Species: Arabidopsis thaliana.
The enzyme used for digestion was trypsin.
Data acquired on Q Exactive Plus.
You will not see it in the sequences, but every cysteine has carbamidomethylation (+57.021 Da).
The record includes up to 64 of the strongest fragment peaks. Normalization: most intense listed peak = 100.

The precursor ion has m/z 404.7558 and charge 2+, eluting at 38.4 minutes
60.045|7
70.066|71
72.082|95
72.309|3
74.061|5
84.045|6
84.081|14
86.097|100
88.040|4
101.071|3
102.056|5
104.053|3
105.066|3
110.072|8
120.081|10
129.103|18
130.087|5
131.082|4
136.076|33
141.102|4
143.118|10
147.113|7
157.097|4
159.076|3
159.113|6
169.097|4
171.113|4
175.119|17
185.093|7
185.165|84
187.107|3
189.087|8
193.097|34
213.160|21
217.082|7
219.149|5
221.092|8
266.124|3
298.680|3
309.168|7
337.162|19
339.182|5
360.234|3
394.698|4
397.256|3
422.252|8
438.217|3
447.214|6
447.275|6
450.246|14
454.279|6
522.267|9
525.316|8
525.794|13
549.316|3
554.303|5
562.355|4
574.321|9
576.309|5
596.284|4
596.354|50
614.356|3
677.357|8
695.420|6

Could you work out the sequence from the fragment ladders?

Since the precursor at m/z 404.7558 has charge 2+, its neutral mass is 807.497 Da.

Starting from water plus a proton (19.018), the y series reads from the C-terminus:
y1 147.113: +128.095 = K
y3 397.256: +250.143 = a gap (could be H + L/I, in either order)
y4 454.279: +57.023 = G
y5 525.316: +71.037 = A
y6 596.354: +71.038 = A
y7 695.420: +99.066 = V
Last y -> MH+ (whole peptide): 113.08 = L/I

b ions read from the N-terminal end; the starting point is a proton (1.007):
b2 213.160: +212.153 = a gap (could be L/I + V, in either order)
b? 549.316: +336.156 = residues left unassigned
Between the last b ion and the whole peptide (MH+ - H2O): 241.18 = a gap (could be K + L/I, in either order)

b 549.316 plus y 397.256 differs from the neutral mass plus two protons by 137.06 = H
b 549.316 plus y 147.113 differs from the neutral mass plus two protons by 113.08 = L/I

The peptide LVAAGHIK is the match, with a theoretical mass of 807.497 Da. Caveat: nothing in these steps tells L from I.

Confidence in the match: near certain, 99%
What each peak is: Imm-V at 72.082, Imm-K-NH3 at 84.081, Imm-L/I at 86.097, Imm-H at 110.072, y1-H2O at 129.103, y1-NH3 at 130.087, int. VA-CO at 143.118, y1 at 147.113, int. VA at 171.113, a2 at 185.165, b2 at 213.160, int. AGH at 266.124, y6++ at 298.680, int. AAGH at 337.162, y3 at 397.256, y4 at 454.279, y5 at 525.316, b6 at 549.316, y6 at 596.354, y7 at 695.420